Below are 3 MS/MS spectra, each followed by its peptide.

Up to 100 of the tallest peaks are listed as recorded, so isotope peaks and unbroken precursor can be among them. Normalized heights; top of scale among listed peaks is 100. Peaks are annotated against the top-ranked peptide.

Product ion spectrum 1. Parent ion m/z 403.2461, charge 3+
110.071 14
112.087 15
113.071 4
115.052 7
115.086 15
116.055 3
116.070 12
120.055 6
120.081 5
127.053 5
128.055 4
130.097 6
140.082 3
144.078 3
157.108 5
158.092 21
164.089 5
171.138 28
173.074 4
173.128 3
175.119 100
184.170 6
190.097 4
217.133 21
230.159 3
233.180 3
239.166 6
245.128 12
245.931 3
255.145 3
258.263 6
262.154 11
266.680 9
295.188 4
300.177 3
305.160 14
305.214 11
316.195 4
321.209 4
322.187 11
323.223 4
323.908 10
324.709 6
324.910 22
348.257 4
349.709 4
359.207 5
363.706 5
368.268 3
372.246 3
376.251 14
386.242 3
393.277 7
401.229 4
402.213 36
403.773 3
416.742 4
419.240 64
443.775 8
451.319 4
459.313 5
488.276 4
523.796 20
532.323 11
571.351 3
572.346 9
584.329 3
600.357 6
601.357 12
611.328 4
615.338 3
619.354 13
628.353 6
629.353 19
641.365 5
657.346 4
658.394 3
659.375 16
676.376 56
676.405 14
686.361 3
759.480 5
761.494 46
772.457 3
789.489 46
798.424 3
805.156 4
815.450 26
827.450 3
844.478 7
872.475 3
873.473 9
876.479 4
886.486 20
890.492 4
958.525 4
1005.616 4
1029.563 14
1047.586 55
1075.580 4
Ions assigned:
112.087	immonium R-NH3
120.081	immonium F
157.108	y1-H2O
158.092	y1-NH3
175.119	y1
217.133	PF-CO internal
245.128	PF internal
266.680	b2²⁺
295.188	b3²⁺
305.160	y2-NH3
305.214	whole tag
322.187	y2
348.257	a1
376.251	b1
386.242	b5-H2O²⁺
401.229	y3-H2O
416.742	y7²⁺
419.240	y3
443.775	b6²⁺
532.323	y4
572.346	b3-NH3
619.354	y5
658.394	b4-H2O
659.375	b4-NH3
676.376	y6
676.405	b4
761.494	a5
772.457	b5-NH3
789.489	b5
815.450	y7-NH3
Possible identities:
#1 [+304.2071]-ARGSLPFR, 0.99
Chemical formula: C48[13C]7H91N15[15N]2O13; Share of listed intensity explained: 52%; Bonds covered: 7 of 7

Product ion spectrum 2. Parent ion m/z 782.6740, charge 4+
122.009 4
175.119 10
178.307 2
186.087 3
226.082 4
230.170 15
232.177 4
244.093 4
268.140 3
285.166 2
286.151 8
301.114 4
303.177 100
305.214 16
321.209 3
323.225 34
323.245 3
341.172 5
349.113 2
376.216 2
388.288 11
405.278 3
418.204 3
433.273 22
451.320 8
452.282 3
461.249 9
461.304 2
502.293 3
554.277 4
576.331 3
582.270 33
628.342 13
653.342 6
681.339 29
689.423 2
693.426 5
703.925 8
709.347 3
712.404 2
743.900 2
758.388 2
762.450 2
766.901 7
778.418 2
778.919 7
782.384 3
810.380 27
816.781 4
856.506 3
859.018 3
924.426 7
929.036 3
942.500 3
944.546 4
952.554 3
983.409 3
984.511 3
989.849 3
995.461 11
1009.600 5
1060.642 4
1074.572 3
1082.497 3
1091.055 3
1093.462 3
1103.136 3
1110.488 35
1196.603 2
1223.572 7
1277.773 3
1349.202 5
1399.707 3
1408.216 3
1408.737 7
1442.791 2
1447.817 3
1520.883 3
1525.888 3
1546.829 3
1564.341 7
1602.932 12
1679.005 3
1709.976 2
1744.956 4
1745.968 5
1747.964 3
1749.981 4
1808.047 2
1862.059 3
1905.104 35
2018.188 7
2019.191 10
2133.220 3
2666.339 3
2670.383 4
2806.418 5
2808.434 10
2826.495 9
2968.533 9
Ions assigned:
175.119	y1
186.087	NA internal
226.082	EN-H2O internal
244.093	EN internal
285.166	y2-H2O
286.151	y2-NH3
301.114	NAD internal
303.177	y2
305.214	whole tag
405.278	a1
418.204	y3
433.273	b1
554.277	a2
582.270	b2
628.342	y5
653.342	a3
681.339	b3
778.418	precursor-NH3⁴⁺
782.384	a4
810.380	b4
924.426	b5
942.500	b17³⁺
944.546	y11-NH3²⁺
995.461	b6
1009.600	y12²⁺
1060.642	y6
1082.497	a7
1093.462	b7-NH3
1110.488	b7
1223.572	b8
1277.773	PEGEK[+304.2071]K[+304.2071] internal
1564.341	precursor²⁺
1679.005	y9
1808.047	y10
1905.104	y11
2018.188	y12
2019.191	y12 isotope
2133.220	y13
Possible identities:
#1 [+304.2071]-QC[+45.9877]VENADLPEGEK[+304.2071]K[+304.2071]PIDQR, 0.90

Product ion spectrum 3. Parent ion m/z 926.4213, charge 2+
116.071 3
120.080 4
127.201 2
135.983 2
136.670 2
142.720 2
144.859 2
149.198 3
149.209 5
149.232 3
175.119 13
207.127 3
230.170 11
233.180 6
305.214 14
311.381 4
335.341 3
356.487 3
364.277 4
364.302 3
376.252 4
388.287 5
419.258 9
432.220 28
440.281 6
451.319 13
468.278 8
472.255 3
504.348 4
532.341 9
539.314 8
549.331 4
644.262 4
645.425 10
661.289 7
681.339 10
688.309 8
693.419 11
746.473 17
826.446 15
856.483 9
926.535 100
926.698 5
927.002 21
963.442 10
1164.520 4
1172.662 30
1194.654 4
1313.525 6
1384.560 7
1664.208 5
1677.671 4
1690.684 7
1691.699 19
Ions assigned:
120.080	immonium F
175.119	y1
305.214	whole tag
432.220	y3
440.281	a1
468.278	b1
539.314	b2
644.262	y5-NH3
661.289	y5
688.309	b3
963.442	b5
1164.520	y9
1313.525	y10
1384.560	y11
Possible identities:
#1 [+304.2071]-YAC[+45.9877]FQVENDQER, 0.90

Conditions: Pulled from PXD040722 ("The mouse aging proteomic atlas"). Source species: Mus musculus. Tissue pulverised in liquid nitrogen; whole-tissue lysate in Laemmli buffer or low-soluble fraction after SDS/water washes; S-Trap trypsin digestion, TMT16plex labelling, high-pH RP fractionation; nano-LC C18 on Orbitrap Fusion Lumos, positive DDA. Experimental condition: strain: C57BL/6J; genotype: wild type; mixed in run: ages 6, 15, 24 and 30 months. The digesting enzyme was trypsin. The mass spectrometer was Orbitrap Fusion Lumos.